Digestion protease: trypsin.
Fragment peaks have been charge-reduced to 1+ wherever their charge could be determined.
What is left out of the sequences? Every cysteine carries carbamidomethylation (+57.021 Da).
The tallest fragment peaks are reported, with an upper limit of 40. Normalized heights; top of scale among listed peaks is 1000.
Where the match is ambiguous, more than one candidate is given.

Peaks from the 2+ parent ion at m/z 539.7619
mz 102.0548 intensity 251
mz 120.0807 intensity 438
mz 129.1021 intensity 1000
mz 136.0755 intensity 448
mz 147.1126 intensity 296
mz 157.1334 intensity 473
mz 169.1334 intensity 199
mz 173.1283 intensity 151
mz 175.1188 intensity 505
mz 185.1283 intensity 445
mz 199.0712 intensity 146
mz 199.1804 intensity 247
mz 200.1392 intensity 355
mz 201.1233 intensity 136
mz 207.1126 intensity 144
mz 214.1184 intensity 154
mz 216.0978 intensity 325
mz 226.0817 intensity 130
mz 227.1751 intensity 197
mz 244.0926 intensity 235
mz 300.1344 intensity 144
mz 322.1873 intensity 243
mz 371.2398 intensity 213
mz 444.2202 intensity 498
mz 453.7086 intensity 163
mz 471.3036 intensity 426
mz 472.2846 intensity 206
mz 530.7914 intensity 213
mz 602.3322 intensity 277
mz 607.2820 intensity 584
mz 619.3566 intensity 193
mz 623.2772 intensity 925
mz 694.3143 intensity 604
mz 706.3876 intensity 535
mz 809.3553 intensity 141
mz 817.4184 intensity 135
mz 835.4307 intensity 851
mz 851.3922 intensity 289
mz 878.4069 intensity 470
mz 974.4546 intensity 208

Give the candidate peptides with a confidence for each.
NEESFTPVR
Posterior probability: 99%

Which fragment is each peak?
y7 835.4307; y6 706.3876; y1 175.1188; Imm-F 120.0807; a2 216.0978; y5-NH3 602.3322; Imm-E 102.0548; b2 244.0926; y3 371.2398; y4 472.2846; y5 619.3566; y7-H2O 817.4184; b2-H2O 226.0817

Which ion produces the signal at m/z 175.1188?
The signal at m/z 175.1188 corresponds to y1, namely the last residue (R), charge 1+.

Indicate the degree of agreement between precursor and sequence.
The mass error is +0.1 ppm, as the calculated m/z is 539.7618.